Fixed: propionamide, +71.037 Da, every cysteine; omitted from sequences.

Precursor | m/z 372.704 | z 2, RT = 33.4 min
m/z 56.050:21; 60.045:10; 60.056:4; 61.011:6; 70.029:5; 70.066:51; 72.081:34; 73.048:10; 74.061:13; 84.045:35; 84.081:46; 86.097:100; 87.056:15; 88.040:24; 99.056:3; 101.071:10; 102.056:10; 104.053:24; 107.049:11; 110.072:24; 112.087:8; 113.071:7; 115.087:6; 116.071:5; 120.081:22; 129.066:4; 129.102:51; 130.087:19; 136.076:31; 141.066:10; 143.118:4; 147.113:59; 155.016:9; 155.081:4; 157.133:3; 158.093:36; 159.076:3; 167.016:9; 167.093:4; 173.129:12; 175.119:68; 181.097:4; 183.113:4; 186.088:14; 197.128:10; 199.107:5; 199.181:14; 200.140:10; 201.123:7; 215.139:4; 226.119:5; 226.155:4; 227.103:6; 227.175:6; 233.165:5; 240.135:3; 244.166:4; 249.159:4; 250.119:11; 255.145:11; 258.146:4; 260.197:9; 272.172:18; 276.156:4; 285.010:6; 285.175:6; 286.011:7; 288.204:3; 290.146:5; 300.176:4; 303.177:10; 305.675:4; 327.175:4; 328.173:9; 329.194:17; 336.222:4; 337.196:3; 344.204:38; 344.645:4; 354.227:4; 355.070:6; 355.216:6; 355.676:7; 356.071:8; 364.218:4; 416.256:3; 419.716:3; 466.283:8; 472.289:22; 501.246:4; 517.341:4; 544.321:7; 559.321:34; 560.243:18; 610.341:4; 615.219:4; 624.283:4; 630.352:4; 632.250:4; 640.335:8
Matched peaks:
- 60.045: immonium S
- 70.066: immonium P
- 86.097: immonium L/I
- 87.056: a1
- 112.087: immonium R-NH3
- 158.093: a2
- 175.119: y1
- 186.088: b2
- 255.145: y2-NH3
- 272.172: y2
- 472.289: y4
- 559.321: y5
- 630.352: y6
Suggested sequence: NASSIPR
Posterior probability: 95%
Not ruled out: none
Elemental formula: C30H53N11O11; Monoisotopic mass: 743.3926 Da; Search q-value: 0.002; From protein: Adenomatous polyposis coli protein (APC, P25054); Position in protein: 2387-2393; Taxon: Homo sapiens; Order not shown by the fragments: S4-I5

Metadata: The sample was sourced from Homo sapiens. Digested with trypsin. Instrument: Q Exactive HF, HCD.